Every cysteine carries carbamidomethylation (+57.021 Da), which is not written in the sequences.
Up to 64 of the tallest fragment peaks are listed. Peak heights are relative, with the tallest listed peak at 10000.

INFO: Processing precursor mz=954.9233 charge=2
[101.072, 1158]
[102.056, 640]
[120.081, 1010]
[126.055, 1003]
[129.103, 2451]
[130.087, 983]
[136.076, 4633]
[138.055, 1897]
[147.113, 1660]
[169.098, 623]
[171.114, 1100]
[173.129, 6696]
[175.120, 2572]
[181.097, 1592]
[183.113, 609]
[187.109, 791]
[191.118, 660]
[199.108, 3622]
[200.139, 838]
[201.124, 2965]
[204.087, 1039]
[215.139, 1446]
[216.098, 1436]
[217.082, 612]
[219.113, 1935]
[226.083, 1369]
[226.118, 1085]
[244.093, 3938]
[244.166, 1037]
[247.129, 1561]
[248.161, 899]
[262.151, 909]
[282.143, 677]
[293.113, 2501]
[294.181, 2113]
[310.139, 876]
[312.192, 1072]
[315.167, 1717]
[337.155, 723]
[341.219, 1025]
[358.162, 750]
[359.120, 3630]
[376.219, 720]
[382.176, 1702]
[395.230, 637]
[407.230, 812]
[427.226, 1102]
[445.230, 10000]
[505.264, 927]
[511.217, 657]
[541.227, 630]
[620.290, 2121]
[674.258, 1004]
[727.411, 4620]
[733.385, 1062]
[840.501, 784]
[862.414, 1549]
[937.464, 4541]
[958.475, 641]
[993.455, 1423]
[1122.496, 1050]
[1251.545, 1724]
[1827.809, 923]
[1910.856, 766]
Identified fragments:
101.072,immonium Q
102.056,immonium E
129.103,y(1)-H2O+
130.087,y(1)-NH3+
147.113,y(1)+
173.129,a(2)+
183.113,b(2)-H2O+
201.124,b(2)+
248.161,y(2)+
315.167,b(3)+
358.162,VEE internal
359.120,NED internal
376.219,y(3)+
505.264,y(4)+
541.227,b(5)-H2O+
620.290,y(5)+
862.414,y(7)+
993.455,y(8)+
1122.496,y(9)+
1251.545,y(10)+
Peptide matches:
#1 TVNEDVEEMEIDEQTK (prob. 0.99)
Molecular formula: C77H125N19O35S
Bonds covered: 11 of 15
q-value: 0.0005
Taxon: Homo sapiens
Observed mass: 1907.832 Da
Order not fixed by the main ion series: T1-V2, E4-V6, E10-I11

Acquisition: Organism: Homo sapiens. The study maps chromatin-bound STAG1 (SA1) interaction partners in HCT116 cells with and without acute auxin-induced RAD21 (cohesin) degradation. SA1 immunoprecipitations from untreated, auxin-treated, control siRNA and SA1 siRNA cells, plus IgG mock pulldowns, were compared by label-free quantification in three biological replicates. The sample: strain: HCT116 RAD21-mAID-mClover OsTIR1; material: chromatin-bound protein immunoprecipitate. The peptides result from digestion with trypsin. Instrument used: Q Exactive. These are deconvoluted peaks, so an ion of higher charge, the precursor included, can appear at its 1+ m/z.